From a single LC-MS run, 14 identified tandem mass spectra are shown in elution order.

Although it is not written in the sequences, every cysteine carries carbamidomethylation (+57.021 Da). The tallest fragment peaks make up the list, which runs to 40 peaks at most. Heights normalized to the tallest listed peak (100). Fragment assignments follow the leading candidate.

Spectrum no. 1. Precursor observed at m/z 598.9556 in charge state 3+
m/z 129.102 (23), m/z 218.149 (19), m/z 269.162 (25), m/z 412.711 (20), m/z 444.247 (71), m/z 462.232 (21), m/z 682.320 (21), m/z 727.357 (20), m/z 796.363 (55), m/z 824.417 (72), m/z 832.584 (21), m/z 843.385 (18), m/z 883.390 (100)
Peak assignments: 218.149 = y2+ | 444.247 = y4+ | 727.357 = y7+ | 824.417 = y8+ | 412.711 = y8++ | 843.385 = b9+ | 129.102 = y1-H2O+
Putative IDs:
1. KAAAAEDGEQPGPEPEAK: strong
Looks chimeric with: GGSISGGGYGSGGGK, charge 2, m/z 599.28; its peaks: 462.232 = y6+ | 682.320 = y8+ | 796.363 = y10+ | 883.390 = y11+

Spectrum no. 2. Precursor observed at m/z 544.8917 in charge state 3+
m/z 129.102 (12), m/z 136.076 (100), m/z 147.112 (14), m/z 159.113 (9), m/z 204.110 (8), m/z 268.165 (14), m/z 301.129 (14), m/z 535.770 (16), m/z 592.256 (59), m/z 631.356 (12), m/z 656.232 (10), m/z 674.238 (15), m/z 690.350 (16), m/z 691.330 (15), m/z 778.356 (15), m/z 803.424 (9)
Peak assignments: 147.112 = y1+ | 592.256 = y5+ | 691.330 = y6+ | 778.356 = y7+ | 301.129 = b2+ | 129.102 = y1-H2O+ | 674.238 = b6-H2O+ | 136.076 = imm Y
Putative IDs:
1. HYGCSSYSVSDNEK: strong

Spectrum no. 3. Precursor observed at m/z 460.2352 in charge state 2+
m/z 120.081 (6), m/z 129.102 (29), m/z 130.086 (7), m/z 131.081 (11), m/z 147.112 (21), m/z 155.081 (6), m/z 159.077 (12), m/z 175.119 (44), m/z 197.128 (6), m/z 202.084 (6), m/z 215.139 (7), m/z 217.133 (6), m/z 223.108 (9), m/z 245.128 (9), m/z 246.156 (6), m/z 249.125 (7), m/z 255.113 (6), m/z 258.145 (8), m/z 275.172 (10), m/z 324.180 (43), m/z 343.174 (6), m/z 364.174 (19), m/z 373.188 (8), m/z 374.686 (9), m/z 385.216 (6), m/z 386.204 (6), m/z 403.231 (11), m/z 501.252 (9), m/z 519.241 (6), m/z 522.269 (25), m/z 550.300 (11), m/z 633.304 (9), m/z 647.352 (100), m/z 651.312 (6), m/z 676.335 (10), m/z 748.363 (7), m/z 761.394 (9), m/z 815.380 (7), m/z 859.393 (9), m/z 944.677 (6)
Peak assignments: 147.112 = y1+ | 275.172 = y2+ | 403.231 = y3+ | 550.300 = y4+ | 647.352 = y5+ | 324.180 = y5++ | 761.394 = y6+ | 159.077 = b2+ | 129.102 = y1-H2O+ | 130.086 = y1-NH3+ | 258.145 = y2-NH3+ | 386.204 = y3-NH3+ | 131.081 = a2+ | 245.128 = a3+ | 202.084 = internal SN | 373.188 = internal PFQ | 120.081 = imm F
Putative IDs:
1. ASNPFQQK: very strong

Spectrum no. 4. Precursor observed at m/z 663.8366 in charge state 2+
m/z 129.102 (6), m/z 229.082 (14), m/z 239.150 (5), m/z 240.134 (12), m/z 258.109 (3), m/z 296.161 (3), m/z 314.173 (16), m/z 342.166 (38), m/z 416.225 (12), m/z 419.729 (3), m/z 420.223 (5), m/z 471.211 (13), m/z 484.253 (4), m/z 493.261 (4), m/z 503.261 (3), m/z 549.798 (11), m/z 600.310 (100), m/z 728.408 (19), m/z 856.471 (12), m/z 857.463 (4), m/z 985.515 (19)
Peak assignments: 416.225 = y4+ | 503.261 = y5+ | 600.310 = y6+ | 728.408 = y7+ | 856.471 = y8+ | 985.515 = y9+ | 493.261 = y9++ | 549.798 = y10++ | 229.082 = b2+ | 342.166 = b3+ | 471.211 = b4+ | 419.729 = y8-H2O++ | 420.223 = y8-NH3++ | 484.253 = y9-H2O++ | 314.173 = a3+ | 258.109 = internal EQ
Putative IDs:
1. [+42.0106]-GEIEQKPSPGSR: very strong

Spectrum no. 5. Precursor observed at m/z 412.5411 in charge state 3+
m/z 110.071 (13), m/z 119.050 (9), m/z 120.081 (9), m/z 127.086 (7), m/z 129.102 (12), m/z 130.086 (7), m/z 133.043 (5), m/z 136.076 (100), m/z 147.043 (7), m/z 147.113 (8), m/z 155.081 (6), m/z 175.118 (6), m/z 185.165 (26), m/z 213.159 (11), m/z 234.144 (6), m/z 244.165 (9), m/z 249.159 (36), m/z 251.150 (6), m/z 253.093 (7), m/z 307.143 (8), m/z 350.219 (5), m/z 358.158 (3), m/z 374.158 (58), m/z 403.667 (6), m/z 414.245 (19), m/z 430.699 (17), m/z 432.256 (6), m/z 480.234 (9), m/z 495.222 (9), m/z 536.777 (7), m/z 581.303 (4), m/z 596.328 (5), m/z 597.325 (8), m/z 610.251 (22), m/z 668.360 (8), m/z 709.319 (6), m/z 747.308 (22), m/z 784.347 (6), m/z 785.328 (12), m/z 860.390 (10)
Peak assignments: 147.113 = y1+ | 234.144 = y2+ | 495.222 = y4+ | 610.251 = y5+ | 747.308 = y6+ | 374.158 = y6++ | 860.390 = y7+ | 430.699 = y7++ | 480.234 = y8++ | 536.777 = y9++ | 129.102 = y1-H2O+ | 130.086 = y1-NH3+ | 249.159 = a2+ | 185.165 = internal IV-CO | 213.159 = internal IV | 251.150 = internal LH | 253.093 = internal HD | 350.219 = internal VLH | 110.071 = imm H | 133.043 = imm C(cam) | 136.076 = imm Y
Putative IDs:
1. YIVLHDTCSK: very strong

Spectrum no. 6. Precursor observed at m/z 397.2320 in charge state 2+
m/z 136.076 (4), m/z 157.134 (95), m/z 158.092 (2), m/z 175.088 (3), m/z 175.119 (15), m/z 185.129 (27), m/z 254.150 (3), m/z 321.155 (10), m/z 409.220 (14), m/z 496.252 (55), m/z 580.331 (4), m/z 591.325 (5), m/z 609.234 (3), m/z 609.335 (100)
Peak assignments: 175.119 = y1+ | 409.220 = y3+ | 496.252 = y4+ | 609.335 = y5+ | 185.129 = b2+ | 158.092 = y1-NH3+ | 321.155 = y2-NH3+ | 591.325 = y5-H2O+ | 157.134 = a2+ | 136.076 = imm Y
Putative IDs:
1. AILSAYR: strong

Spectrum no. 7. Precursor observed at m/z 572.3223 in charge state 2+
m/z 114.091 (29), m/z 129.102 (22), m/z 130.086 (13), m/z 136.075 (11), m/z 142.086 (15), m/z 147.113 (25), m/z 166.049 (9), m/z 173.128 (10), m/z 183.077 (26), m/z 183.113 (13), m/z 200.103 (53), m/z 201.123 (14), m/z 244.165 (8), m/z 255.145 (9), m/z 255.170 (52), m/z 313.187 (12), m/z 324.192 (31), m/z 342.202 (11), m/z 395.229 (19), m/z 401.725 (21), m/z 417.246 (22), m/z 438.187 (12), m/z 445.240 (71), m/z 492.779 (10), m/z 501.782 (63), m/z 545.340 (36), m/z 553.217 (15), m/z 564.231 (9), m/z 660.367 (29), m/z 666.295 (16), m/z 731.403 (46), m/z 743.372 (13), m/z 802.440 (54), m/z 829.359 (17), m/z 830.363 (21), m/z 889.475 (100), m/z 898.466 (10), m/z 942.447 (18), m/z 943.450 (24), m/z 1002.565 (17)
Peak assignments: 147.113 = y1+ | 417.246 = y4+ | 545.340 = y5+ | 660.367 = y6+ | 731.403 = y7+ | 802.440 = y8+ | 401.725 = y8++ | 889.475 = y9+ | 445.240 = y9++ | 1002.565 = y10+ | 501.782 = y10++ | 142.086 = b1+ | 255.170 = b2+ | 342.202 = b3+ | 898.466 = b9+ | 129.102 = y1-H2O+ | 130.086 = y1-NH3+ | 492.779 = y10-H2O++ | 324.192 = b3-H2O+ | 395.229 = b4-H2O+ | 114.091 = a1+ | 173.128 = internal LS-CO | 183.113 = internal LS-H2O | 201.123 = internal LS
Putative IDs:
1. [+42.0106]-VLSAADKGNVK: very strong

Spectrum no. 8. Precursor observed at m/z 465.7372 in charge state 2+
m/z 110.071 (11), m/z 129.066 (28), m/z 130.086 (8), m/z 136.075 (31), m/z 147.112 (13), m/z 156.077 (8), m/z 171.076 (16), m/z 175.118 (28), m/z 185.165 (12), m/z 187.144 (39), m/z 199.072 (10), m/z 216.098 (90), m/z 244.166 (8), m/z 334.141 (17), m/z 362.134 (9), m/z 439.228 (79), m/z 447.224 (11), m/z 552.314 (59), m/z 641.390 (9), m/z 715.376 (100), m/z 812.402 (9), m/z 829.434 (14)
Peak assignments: 175.118 = y1+ | 439.228 = y3+ | 552.314 = y4+ | 715.376 = y5+ | 216.098 = b2+ | 812.402 = y6-NH3+ | 199.072 = b2-NH3+ | 362.134 = b3-NH3+ | 136.075 = imm Y
Putative IDs:
1. TNYLTYR: very strong

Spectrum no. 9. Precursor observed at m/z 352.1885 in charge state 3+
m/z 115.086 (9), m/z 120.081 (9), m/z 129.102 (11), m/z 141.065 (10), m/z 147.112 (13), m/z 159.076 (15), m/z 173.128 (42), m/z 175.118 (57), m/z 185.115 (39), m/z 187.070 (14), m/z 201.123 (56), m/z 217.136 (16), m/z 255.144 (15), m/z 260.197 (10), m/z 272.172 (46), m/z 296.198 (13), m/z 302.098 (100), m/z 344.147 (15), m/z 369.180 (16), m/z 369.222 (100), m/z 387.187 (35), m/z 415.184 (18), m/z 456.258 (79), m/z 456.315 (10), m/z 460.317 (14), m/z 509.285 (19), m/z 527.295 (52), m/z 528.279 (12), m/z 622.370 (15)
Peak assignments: 175.118 = y1+ | 272.172 = y2+ | 369.222 = y3+ | 185.115 = y3++ | 456.258 = y4+ | 527.295 = y5+ | 187.070 = b2+ | 302.098 = b3+ | 415.184 = b4+ | 255.144 = y2-NH3+ | 509.285 = y5-H2O+ | 622.370 = y6-H2O+ | 159.076 = a2+ | 387.187 = a4+ | 344.147 = internal DDI
Putative IDs:
1. ADDILASPPR: very strong

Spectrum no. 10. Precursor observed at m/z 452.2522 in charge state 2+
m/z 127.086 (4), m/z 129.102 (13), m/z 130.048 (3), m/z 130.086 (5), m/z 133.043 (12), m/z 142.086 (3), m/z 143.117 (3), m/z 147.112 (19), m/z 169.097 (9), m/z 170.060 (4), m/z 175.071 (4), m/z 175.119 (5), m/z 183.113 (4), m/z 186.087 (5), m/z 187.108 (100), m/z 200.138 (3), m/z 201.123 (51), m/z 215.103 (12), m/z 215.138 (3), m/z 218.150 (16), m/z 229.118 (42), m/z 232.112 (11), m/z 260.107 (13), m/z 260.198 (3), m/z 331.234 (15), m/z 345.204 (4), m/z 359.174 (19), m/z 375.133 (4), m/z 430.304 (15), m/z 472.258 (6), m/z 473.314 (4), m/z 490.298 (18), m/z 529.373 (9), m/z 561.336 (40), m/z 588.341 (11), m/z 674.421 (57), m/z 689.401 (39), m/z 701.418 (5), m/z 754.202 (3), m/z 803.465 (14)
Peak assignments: 147.112 = y1+ | 218.150 = y2+ | 331.234 = y3+ | 430.304 = y4+ | 529.373 = y5+ | 689.401 = y6+ | 345.204 = y6++ | 215.103 = b2+ | 375.133 = b3+ | 129.102 = y1-H2O+ | 130.086 = y1-NH3+ | 200.138 = y2-H2O+ | 201.123 = y2-NH3+ | 187.108 = a2+ | 232.112 = internal VC-CO | 260.107 = internal VC | 359.174 = internal VCV | 472.258 = internal CVVL | 133.043 = imm C(cam)
Putative IDs:
1. DVCVVLAK: very strong

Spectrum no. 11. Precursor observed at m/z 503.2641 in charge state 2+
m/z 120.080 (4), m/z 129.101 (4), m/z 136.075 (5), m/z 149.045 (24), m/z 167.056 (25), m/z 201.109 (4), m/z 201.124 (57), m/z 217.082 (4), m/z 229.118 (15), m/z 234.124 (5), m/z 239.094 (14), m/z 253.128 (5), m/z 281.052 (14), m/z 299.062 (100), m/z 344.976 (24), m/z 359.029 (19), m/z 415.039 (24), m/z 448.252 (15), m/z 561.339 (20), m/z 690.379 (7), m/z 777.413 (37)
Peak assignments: 448.252 = y4+ | 561.339 = y5+ | 690.379 = y6+ | 777.413 = y7+ | 229.118 = b2+ | 201.124 = a2+
Putative IDs:
1. DLSELSSVR: very strong

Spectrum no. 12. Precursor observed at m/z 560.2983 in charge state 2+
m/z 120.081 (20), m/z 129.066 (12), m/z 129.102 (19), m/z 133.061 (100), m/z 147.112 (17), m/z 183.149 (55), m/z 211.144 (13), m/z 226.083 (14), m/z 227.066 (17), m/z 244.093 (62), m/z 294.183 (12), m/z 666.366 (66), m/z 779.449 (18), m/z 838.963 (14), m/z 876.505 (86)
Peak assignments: 147.112 = y1+ | 666.366 = y5+ | 779.449 = y6+ | 876.505 = y7+ | 244.093 = b2+ | 129.102 = y1-H2O+ | 226.083 = b2-H2O+ | 227.066 = b2-NH3+ | 183.149 = internal PI-CO | 211.144 = internal PI | 120.081 = imm F
Putative IDs:
1. DQPIFLQMK: very strong

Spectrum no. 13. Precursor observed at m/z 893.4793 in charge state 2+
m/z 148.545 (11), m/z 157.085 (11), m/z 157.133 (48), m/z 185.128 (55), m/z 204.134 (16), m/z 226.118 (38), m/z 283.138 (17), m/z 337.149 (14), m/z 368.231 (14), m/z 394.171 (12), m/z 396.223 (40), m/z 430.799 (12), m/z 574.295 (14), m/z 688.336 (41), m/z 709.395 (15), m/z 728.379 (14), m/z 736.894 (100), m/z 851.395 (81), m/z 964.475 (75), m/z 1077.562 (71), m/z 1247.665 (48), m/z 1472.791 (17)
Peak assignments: 204.134 = y2+ | 574.295 = y6+ | 688.336 = y7+ | 851.395 = y8+ | 964.475 = y9+ | 1077.562 = y10+ | 1247.665 = y12+ | 1472.791 = y14+ | 736.894 = y14++ | 185.128 = b2+ | 709.395 = b7+ | 728.379 = y14-NH3++ | 157.133 = a2+ | 226.118 = internal PQ | 283.138 = internal PQG | 396.223 = internal PQGL
Putative IDs:
1. ALEPQGLLLYNGNAQGK: very strong

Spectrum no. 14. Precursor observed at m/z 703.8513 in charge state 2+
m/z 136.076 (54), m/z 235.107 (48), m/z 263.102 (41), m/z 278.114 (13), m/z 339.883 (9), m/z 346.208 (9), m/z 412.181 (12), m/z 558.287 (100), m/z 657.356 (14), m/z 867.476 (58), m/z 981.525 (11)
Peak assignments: 346.208 = y3+ | 558.287 = y5+ | 657.356 = y6+ | 263.102 = b2+ | 235.107 = a2+ | 278.114 = internal YN | 412.181 = internal PDAQ | 136.076 = imm Y
Putative IDs:
1. DFYNPLVPDAQK: strong

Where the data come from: The sample was obtained from Canis lupus familiaris. Sample conditions: strain: MDCK; material: small extracellular vesicles (100,000 g pellet) from conditioned medium; medium: culture medium without fetal bovine serum. Protease used: trypsin. Measurements were performed with Q Exactive as the instrument.